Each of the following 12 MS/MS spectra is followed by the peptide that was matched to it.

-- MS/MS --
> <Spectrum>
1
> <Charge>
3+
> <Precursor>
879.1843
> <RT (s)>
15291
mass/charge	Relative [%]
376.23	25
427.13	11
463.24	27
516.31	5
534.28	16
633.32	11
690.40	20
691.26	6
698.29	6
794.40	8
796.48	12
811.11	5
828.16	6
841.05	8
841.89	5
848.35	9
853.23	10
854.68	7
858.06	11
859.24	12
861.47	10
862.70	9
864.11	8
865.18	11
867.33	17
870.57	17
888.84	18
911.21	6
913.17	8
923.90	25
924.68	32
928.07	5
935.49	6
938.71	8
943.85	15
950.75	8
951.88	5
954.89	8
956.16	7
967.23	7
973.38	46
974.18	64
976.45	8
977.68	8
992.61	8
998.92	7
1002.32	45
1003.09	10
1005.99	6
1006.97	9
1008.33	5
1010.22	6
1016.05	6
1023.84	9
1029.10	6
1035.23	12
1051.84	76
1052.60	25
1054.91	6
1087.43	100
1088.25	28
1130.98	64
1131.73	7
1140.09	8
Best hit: [+229.1629]-VTQLASYFEPLILAAVGVASK[+229.1629]
P(correct): 90%
Molecular formula: C118[13C]8H205N25[15N]2O33
Mass error: -3.5 ppm
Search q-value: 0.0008
Measured neutral mass: 2634.531 Da
Peak assignments:
y1 +K[+229.1629] 376.23
y2 +S 463.24
y3 +A 534.28
y4 +V 633.32
y5 +G 690.40
b7 992.61
b12^2+ 796.48
b13^2+ +L 853.23
b15^2+ +AA 923.90
b16^2+ +V 973.38
b17^2+ +G 1002.32
b18^2+ +V 1051.84
b19^2+ +A 1087.43
b20^2+ +S 1130.98
y3-H2O 516.31
y5 isotope 691.26

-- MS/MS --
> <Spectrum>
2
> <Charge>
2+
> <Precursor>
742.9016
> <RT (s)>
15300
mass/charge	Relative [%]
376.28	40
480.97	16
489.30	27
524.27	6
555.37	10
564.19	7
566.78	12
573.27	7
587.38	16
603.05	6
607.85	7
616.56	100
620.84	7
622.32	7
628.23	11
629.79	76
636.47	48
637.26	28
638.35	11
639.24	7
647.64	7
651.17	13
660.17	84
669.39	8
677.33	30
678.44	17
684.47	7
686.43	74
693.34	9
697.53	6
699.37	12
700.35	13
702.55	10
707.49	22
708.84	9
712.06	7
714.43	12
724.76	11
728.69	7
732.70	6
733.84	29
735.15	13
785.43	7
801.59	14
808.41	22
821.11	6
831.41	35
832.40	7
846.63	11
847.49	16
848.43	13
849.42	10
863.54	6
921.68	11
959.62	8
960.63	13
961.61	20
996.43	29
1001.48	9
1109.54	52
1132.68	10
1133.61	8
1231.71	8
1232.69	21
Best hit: [+42.0106]-MDQFITAFLK[+229.1629]
P(correct): 99%
Molecular formula: C67[13C]4H110N13[15N]O18S
Mass error: -4.1 ppm
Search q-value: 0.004
Measured neutral mass: 1483.789 Da
Peak assignments:
y1 +K[+229.1629] 376.28
y2 +L 489.30
y3 +F 636.47
y4 +A 707.49
y5 +T 808.41
y6 +I 921.68
b4 564.19
b5 +I 677.33
b8 +TAF 996.43
b9 +L 1109.54
b7-H2O 831.41
precursor-H2O^2+ 733.84
b5 isotope 678.44

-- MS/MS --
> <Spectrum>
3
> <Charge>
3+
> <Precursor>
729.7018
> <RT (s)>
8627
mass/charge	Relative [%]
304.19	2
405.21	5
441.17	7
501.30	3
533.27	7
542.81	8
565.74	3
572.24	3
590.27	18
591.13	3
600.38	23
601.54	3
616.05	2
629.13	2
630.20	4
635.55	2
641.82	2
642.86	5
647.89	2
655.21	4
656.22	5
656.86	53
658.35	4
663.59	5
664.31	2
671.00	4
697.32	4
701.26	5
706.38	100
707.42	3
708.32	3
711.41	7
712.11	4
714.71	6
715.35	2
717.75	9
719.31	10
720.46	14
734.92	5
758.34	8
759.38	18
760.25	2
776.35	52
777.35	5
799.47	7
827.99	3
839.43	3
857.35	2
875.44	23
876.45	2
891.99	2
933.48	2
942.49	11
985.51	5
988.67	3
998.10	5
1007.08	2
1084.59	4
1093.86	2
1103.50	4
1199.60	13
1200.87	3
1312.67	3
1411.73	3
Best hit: [+229.1629]-SAIEEPEVDIVGEGQTER
P(correct): 99%
Molecular formula: C89[13C]4H152N23[15N]O36
Mass error: -3.2 ppm
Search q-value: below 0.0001
Measured neutral mass: 2186.084 Da
Peak assignments:
y2 +ER 304.19
y3 +T 405.21
y4 +Q 533.27
y5 +G 590.27
y6 +E 719.31
y7 +G 776.35
y8 +V 875.44
y10 +DI 1103.50
b3 +[+229.1629]-SAI 501.30
b5 +EE 759.38
b7 +PE 985.51
b8 +V 1084.59
b8^2+ 542.81
b9 +D 1199.60
b9^2+ 600.38
b10 +I 1312.67
b10^2+ 656.86
b11 +V 1411.73
b11^2+ 706.38
b12^2+ +G 734.92
b13^2+ +E 799.47
b14^2+ +G 827.99
b16^2+ +QT 942.49
y5-H2O 572.24
y6-H2O 701.26
y7-H2O 758.34
y8-H2O 857.35
b10-H2O^2+ 647.89
b11-H2O^2+ 697.32
y5 isotope 591.13
b5 isotope 760.25
y7 isotope 777.35
y8 isotope 876.45

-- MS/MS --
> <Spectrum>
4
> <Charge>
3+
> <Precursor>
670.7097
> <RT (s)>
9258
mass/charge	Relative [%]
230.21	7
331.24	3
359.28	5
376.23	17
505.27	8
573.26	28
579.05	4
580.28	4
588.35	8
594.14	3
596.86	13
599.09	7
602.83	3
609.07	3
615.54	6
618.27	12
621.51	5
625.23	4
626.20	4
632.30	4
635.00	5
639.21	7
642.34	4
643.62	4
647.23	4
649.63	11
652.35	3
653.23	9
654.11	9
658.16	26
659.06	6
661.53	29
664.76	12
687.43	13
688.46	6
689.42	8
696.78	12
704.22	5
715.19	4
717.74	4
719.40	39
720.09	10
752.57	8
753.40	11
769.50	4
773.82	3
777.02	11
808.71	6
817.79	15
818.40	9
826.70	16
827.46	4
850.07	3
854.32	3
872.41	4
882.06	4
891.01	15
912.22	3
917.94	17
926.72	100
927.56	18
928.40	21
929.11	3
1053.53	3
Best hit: [+229.1629]-EVDMMK[+229.1629]EALEK[+229.1629]
P(correct): 99%
Molecular formula: C79[13C]12H155N16[15N]3O26S2
Mass error: -3.6 ppm
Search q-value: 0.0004
Measured neutral mass: 2009.107 Da
Peak assignments:
y1 +K[+229.1629] 376.23
y2 +E 505.27
y3 +L 618.27
y4 +A 689.42
y5 +E 818.40
y7^2+ +MK[+229.1629] 654.11
y8^2+ +M 719.40
y9^2+ +D 777.02
y10^2+ +V 826.70
b3 +[+229.1629]-EVD 573.26
b4 +M 704.22
b6^2+ +MK[+229.1629] 596.86
b7^2+ +E 661.53
b8^2+ +A 696.78
b9^2+ +L 753.40
a1 331.24
precursor-H2O^3+ 664.76

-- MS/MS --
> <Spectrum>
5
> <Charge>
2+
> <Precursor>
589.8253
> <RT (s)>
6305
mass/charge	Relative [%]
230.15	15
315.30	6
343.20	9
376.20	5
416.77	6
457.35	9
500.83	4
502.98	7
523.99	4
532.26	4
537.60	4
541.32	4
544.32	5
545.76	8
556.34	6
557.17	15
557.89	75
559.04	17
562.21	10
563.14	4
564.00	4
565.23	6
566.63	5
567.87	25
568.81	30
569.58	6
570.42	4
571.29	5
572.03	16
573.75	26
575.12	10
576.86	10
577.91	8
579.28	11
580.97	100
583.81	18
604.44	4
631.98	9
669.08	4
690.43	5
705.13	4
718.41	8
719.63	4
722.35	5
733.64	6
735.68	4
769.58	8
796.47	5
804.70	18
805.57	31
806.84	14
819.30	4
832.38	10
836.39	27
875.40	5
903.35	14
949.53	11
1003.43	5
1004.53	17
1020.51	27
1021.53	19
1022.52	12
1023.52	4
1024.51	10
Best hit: [+229.1629]-INFNNATR
P(correct): 99%
Molecular formula: C48[13C]4H84N15[15N]O15
Mass error: -3.9 ppm
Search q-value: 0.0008
Measured neutral mass: 1177.636 Da
Peak assignments:
y5 575.12
y6 +F 722.35
y7 +N 836.39
b1 +[+229.1629]-I 343.20
b2 +N 457.35
b3 +F 604.44
b4 +N 718.41
b5 +N 832.38
b6 +A 903.35
b7 +T 1004.53
y5-H2O 557.17
y7-NH3 819.30
a1 315.30
a4 690.43
a6 875.40
precursor-H2O^2+ 580.97

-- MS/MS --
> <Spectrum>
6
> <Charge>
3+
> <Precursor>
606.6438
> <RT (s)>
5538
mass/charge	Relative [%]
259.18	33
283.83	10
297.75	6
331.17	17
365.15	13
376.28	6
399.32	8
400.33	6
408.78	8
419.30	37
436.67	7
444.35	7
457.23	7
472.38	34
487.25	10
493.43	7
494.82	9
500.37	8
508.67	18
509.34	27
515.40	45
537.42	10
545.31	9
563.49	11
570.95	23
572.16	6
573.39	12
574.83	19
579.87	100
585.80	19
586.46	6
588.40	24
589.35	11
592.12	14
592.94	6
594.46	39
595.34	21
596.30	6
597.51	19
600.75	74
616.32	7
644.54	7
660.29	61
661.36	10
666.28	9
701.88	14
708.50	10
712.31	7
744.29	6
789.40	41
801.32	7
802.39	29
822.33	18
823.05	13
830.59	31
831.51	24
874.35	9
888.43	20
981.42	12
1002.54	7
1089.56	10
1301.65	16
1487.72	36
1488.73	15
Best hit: [+229.1629]-TLTDEVNSPDADRR
P(correct): 99%
Molecular formula: C71[13C]4H125N22[15N]O29
Mass error: -1.2 ppm
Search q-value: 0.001
Measured neutral mass: 1816.910 Da
Peak assignments:
y4^2+ 259.18
y6^2+ +PD 365.15
y7^2+ +S 408.78
y9^2+ +VN 515.40
y10^2+ +E 579.87
b2 +[+229.1629]-TL 444.35
b4 +TD 660.29
b5 +E 789.40
b6 +V 888.43
b7 +N 1002.54
b8 +S 1089.56
b10 +PD 1301.65
b13^2+ +ADR 822.33
y4-NH3 500.37
y6-NH3 712.31
y10-H2O^2+ 570.95
y2 or b1 331.17
b3 or b8^2+ 545.31
y13 or b12 1487.72
precursor-H2O^3+ 600.75
b4 isotope 661.36

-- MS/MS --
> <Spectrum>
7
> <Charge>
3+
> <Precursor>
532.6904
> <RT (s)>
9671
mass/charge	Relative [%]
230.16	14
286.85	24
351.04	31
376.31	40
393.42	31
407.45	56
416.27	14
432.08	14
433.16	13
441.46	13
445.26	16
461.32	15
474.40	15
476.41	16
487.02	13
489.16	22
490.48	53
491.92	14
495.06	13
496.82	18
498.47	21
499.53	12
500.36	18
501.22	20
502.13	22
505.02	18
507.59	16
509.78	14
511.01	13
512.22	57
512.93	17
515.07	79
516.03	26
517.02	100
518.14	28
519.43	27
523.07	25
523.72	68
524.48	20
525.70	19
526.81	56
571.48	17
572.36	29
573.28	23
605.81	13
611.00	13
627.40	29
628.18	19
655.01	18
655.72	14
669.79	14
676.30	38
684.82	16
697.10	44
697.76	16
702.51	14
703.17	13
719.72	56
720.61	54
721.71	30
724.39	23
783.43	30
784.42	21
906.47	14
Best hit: [+229.1629]-IK[+229.1629]IPIPTSLR
P(correct): 98%
Molecular formula: C69[13C]8H136N16[15N]2O17
Mass error: -2.9 ppm
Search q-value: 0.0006
Measured neutral mass: 1595.049 Da
Peak assignments:
y4 476.41
y7 +PIP 783.43
y9^2+ +K[+229.1629]I 627.40
b2^2+ +[+229.1629]-IK[+229.1629] 351.04
b3^2+ +I 407.45
b5^2+ +PI 512.22
b8^2+ +PTS 655.01
precursor-H2O^3+ 526.81

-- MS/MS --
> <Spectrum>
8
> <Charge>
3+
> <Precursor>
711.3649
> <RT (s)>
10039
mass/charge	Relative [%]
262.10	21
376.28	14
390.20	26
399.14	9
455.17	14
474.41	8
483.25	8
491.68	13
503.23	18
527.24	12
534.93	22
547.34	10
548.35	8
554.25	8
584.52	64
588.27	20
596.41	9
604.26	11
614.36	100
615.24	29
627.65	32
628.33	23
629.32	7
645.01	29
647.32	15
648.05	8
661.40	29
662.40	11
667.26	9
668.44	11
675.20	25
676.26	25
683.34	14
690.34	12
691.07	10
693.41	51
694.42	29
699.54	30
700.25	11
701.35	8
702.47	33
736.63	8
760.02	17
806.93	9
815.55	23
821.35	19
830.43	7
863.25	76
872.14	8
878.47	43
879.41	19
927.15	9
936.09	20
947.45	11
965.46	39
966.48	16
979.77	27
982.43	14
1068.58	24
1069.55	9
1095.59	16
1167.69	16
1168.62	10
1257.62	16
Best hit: [+229.1629]-DGLVPLDEVSGC[+57.0215]GTLQSR
P(correct): 99%
Molecular formula: C86[13C]4H151N24[15N]O32S
Mass error: -2.5 ppm
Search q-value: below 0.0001
Measured neutral mass: 2131.073 Da
Peak assignments:
y2 +SR 262.10
y3 +Q 390.20
y4 +L 503.23
y5 +T 604.26
y6 +G 661.40
y7 +C[+57.0215] 821.35
y8 +G 878.47
y9 +S 965.46
y9^2+ 483.25
y14^2+ 760.02
b4 614.36
b8 1068.58
b9 +V 1167.69
b9^2+ 584.52
b10^2+ +S 627.65
b12^2+ +GC[+57.0215] 736.63
b14^2+ +GT 815.55
b15^2+ +L 872.14
b16^2+ +Q 936.09
b17^2+ +S 979.77
y9-H2O 947.45
y9-H2O^2+ 474.41
y13-H2O^2+ 702.47
b4-H2O 596.41
b5-H2O 693.41
b11-H2O^2+ 647.32
b15-H2O^2+ 863.25
b16-H2O^2+ 927.15
b4 isotope 615.24
y6 isotope 662.40
b5-H2O isotope 694.42
y8 isotope 879.41
y9 isotope 966.48
b8 isotope 1069.55
b9 isotope 1168.62

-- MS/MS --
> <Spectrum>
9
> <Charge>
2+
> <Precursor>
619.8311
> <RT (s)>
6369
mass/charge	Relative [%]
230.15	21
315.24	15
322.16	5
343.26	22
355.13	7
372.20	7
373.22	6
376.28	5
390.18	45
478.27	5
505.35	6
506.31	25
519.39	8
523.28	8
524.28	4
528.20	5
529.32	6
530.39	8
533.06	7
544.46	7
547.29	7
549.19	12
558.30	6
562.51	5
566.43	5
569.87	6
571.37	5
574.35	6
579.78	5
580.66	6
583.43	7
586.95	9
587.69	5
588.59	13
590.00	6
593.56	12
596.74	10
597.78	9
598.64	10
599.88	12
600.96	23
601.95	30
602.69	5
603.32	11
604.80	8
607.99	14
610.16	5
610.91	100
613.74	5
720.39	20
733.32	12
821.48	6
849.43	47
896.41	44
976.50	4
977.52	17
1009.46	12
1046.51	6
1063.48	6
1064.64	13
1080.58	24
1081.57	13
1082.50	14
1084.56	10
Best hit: [+229.1629]-IYDVEQSR
P(correct): 98%
Molecular formula: C51[13C]4H88N13[15N]O18
Mass error: -2.3 ppm
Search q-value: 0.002
Measured neutral mass: 1237.648 Da
Peak assignments:
y3 +QSR 390.18
y4 +E 519.39
y6 +DV 733.32
y7 +Y 896.41
b1 +[+229.1629]-I 343.26
b2 +Y 506.31
b4 +DV 720.39
b5 +E 849.43
b6 +Q 977.52
b7 +S 1064.64
y3-H2O 372.20
b3-H2O 603.32
b7-H2O 1046.51
a1 315.24
a2 478.27
a5 821.48
precursor-H2O^2+ 610.91

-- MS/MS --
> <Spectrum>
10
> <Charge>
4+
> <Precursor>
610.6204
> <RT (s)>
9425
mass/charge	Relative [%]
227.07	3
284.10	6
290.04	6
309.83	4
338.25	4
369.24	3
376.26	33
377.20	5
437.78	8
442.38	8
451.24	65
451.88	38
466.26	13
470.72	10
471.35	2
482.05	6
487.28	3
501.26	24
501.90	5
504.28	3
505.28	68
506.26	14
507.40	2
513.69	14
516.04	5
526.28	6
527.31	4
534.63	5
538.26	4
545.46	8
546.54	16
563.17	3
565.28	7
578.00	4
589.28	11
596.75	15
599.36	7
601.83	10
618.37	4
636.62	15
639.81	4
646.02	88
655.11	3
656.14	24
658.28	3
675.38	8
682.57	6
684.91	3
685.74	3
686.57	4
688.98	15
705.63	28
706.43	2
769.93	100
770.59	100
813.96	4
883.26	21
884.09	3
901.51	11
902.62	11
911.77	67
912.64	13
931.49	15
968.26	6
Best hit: [+229.1629]-DTVVK[+229.1629]PVIVEPEGIEK[+229.1629]
P(correct): 99%
Molecular formula: C103[13C]12H194N21[15N]3O32
Mass error: -3.3 ppm
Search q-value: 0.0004
Measured neutral mass: 2438.452 Da
Peak assignments:
y1 +K[+229.1629] 376.26
y2 +E 505.28
y3 +I 618.37
y4 +G 675.38
y6 +PE 901.51
y6^2+ 451.24
y8^2+ +VE 565.28
b3 +[+229.1629]-DTV 545.46
b5^2+ +VK[+229.1629] 501.26
b8^2+ +PVI 656.14
b9^2+ +V 705.63
b10^2+ +E 769.93
b12^2+ +PE 883.26
b13^2+ +G 911.77
b14^2+ +I 968.26
y2-H2O 487.28
y1 isotope 377.20
y2 isotope 506.26

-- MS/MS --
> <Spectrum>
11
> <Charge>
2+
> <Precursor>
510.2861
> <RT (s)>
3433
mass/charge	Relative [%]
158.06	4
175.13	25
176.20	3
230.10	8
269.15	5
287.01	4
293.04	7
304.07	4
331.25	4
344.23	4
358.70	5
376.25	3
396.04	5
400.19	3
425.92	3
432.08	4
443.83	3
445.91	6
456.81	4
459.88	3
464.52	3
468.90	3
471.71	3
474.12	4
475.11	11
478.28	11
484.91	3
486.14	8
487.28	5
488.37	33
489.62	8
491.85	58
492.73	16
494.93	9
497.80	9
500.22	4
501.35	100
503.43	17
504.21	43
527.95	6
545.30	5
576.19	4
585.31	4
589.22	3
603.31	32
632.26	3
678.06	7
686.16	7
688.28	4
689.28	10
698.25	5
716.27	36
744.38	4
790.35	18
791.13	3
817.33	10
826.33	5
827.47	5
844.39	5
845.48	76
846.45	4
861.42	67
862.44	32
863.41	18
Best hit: [+229.1629]-TGSQLER
P(correct): 98%
Molecular formula: C39[13C]4H75N12[15N]O15
Mass error: -3.3 ppm
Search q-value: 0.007
Measured neutral mass: 1018.558 Da
Peak assignments:
y1 +R 175.13
y2 +E 304.07
y4 +QL 545.30
y5 +S 632.26
y6 +G 689.28
b1 +[+229.1629]-T 331.25
b3 +GS 475.11
b4 +Q 603.31
b5 +L 716.27
b6 +E 845.48
y1-NH3 158.06
y3-NH3 400.19
b4-H2O 585.31
a6 817.33
precursor-H2O^2+ 501.35
b6 isotope 846.45

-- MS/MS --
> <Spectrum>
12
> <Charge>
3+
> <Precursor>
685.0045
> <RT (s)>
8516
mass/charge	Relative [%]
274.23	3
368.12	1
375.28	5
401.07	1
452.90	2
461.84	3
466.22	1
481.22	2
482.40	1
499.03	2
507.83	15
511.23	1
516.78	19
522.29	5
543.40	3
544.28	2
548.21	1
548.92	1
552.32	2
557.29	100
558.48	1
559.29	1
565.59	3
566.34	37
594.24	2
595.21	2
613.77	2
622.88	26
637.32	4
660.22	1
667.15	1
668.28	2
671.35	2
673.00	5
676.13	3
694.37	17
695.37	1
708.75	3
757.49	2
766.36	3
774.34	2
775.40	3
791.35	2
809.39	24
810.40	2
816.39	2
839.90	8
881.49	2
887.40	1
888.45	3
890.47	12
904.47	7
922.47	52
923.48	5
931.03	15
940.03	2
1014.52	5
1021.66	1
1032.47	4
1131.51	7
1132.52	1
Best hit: [+229.1629]-SQNEQDTVLDGDFTVR
P(correct): 99%
Molecular formula: C83[13C]4H138N23[15N]O33
Mass error: -2.2 ppm
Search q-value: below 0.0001
Measured neutral mass: 2051.992 Da
Peak assignments:
y2 +VR 274.23
y3 +T 375.28
y4 +F 522.29
y5 +D 637.32
y6 +G 694.37
y7 +D 809.39
y8 +L 922.47
y8^2+ 461.84
b5 816.39
b7 +DT 1032.47
b7^2+ 516.78
b8 +V 1131.51
b8^2+ 566.34
b9^2+ +L 622.88
b11^2+ +DG 708.75
b12^2+ +D 766.36
b13^2+ +F 839.90
b14^2+ +T 890.47
y8-H2O 904.47
b7-H2O 1014.52
b8-H2O^2+ 557.29
b9-H2O^2+ 613.77
b15-H2O^2+ 931.03
y6 isotope 695.37
y7 isotope 810.40
y8 isotope 923.48
b8 isotope 1132.52

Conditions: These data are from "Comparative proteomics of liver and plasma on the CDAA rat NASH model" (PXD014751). Origin (species): Rattus norvegicus. Sample conditions: strain: Han Wistar (RjHan:WI); time: 12 weeks on diet; diet: CDAA and CSAA animals mixed in one TMT plex. Enzyme used for proteolysis: trypsin. Instrument: Orbitrap Fusion Lumos; fragmentation: CID. Fragment tolerance: 0.5 m/z.